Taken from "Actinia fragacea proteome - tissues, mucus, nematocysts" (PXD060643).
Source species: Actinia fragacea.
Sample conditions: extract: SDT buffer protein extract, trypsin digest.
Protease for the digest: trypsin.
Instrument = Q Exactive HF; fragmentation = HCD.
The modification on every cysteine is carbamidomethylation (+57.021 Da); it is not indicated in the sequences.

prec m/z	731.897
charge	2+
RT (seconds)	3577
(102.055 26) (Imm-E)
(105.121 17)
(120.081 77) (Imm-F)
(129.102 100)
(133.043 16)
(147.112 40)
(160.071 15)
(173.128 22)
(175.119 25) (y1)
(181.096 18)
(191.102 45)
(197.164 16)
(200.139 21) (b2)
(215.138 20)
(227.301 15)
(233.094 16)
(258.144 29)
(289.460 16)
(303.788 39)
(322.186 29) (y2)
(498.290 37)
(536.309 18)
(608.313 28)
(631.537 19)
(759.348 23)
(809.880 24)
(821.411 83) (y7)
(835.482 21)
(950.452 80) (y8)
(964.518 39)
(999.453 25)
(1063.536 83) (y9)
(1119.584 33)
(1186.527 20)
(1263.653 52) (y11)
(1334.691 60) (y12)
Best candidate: KASILEGLAEEFR - 99%
Molecular formula: C65H107N17O21; Calculated mass: 1461.7827 Da; Share of listed intensity explained: 43%; Cleavages seen: 7 of 12; Order not fixed by the main ion series: S3-I4, G7-E11